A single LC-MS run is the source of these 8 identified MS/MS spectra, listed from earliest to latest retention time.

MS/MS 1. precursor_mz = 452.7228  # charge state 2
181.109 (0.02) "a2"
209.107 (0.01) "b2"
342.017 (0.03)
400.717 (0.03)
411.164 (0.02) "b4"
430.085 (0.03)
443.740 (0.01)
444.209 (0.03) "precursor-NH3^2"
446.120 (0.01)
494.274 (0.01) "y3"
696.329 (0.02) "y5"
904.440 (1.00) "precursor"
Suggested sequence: AHSDYRR, probability 0.85
Explained intensity: 90%

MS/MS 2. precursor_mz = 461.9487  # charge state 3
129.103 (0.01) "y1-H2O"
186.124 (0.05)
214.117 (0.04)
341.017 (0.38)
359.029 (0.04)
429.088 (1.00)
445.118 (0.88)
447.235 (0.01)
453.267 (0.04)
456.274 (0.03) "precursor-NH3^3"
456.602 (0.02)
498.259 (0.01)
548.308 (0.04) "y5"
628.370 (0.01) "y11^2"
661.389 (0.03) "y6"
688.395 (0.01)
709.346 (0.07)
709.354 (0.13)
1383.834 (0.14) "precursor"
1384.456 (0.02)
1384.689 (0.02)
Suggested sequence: KVREPLISQSVK, probability 0.90
Explained intensity: 9%

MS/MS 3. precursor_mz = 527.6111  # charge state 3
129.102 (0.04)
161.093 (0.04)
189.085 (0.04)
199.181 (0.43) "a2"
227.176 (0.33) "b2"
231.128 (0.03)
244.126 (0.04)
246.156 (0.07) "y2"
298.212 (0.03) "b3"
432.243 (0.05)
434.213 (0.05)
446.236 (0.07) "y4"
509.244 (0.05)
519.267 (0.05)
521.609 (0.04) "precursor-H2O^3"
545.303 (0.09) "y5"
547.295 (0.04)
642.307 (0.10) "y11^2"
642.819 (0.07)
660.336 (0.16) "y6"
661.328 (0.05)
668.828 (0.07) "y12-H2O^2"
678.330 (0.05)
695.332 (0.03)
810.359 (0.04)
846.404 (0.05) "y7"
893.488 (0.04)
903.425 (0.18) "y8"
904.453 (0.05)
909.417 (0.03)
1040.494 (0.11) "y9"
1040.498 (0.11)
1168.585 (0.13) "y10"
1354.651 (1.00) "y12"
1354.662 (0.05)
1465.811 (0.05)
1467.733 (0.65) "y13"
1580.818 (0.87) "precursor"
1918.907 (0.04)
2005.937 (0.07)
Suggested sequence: ILADKHGWDVAEAR, probability 0.99
Explained intensity: 80%

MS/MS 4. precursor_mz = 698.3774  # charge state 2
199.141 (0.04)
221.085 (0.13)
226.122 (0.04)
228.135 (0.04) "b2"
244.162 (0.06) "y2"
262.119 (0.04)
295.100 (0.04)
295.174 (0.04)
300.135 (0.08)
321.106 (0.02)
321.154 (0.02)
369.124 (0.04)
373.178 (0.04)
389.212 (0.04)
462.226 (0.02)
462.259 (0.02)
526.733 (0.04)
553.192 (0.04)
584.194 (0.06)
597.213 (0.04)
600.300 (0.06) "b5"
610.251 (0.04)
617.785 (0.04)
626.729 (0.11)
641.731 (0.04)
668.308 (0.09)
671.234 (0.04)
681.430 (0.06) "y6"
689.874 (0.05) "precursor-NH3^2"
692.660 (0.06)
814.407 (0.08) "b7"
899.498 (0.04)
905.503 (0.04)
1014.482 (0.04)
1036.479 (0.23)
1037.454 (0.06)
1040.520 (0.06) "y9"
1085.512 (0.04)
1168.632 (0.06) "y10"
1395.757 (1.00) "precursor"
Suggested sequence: NLKDEDVPQLPK, probability 0.99
Explained intensity: 47%

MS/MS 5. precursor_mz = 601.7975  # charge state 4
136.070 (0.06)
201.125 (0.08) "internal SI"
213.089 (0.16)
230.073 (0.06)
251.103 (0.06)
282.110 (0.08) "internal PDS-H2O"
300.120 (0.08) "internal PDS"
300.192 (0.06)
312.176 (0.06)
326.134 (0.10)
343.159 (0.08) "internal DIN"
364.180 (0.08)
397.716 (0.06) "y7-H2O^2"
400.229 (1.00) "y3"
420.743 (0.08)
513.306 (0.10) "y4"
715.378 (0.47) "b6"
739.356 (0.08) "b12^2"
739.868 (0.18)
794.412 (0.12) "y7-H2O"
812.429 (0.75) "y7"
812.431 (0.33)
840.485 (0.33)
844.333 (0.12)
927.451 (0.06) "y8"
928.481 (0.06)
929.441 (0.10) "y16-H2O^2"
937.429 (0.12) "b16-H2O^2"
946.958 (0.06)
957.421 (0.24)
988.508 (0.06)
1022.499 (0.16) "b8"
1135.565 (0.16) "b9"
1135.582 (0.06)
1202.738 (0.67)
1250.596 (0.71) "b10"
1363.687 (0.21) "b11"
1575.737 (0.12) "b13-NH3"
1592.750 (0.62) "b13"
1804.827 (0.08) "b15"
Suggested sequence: FRKPEGC[Carbamidomethyl]FLDINDPDSIPQR, probability 0.99
Explained intensity: 65%

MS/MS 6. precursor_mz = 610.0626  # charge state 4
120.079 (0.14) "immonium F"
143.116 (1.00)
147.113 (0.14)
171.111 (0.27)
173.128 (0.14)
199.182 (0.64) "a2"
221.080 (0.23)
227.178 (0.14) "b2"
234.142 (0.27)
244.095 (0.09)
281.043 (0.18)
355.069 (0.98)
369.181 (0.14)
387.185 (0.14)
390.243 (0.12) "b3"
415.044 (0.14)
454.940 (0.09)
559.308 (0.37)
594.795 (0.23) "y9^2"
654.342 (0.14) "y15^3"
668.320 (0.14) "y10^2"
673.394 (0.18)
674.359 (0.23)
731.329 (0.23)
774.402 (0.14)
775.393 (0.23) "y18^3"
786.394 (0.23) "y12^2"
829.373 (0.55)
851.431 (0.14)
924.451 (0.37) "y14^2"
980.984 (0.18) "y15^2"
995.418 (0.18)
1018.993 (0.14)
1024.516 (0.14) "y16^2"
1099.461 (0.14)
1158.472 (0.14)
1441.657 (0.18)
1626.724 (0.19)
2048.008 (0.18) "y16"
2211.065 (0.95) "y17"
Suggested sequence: IIYSIFEHVFWSRPEDKDR, probability 0.90
Explained intensity: 37%

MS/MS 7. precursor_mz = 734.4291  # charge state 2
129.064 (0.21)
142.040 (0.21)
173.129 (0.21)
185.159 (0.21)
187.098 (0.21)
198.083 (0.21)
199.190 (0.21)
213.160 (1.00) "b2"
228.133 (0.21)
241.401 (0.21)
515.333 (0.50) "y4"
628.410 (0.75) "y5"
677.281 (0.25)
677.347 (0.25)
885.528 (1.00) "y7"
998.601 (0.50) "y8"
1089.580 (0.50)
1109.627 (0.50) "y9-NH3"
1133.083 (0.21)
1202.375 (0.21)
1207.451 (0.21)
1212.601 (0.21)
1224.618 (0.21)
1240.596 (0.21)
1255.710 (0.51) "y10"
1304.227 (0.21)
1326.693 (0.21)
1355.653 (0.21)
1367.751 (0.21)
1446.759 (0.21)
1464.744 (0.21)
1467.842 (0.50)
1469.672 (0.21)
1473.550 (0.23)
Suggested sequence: VLEQLEQLNILR, probability 0.90
Explained intensity: 43%

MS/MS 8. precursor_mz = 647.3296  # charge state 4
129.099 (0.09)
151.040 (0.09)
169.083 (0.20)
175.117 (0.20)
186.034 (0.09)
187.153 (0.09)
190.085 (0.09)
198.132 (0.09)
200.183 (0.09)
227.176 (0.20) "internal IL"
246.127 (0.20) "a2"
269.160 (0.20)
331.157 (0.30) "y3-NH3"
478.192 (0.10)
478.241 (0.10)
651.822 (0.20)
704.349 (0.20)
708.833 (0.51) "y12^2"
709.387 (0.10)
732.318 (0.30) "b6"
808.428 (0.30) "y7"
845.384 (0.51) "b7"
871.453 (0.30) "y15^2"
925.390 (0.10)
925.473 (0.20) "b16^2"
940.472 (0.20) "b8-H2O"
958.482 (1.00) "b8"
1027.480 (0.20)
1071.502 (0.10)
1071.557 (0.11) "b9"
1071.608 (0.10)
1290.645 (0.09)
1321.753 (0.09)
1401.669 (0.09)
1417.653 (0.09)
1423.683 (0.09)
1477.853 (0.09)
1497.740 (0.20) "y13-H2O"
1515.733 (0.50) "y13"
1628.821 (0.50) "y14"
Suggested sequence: C[Carbamidomethyl]LAHSYILLVDSYDKAFELSNK, probability 0.90
Explained intensity: 65%

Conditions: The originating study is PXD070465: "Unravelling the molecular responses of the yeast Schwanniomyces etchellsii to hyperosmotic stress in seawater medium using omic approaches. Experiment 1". Experimental condition: organism: Schwanniomyces etchellsii; strain: CECT 11406; material: yeast cells. The peptides come from proteins digested with trypsin. Spectrometer: TripleTOF 6600+.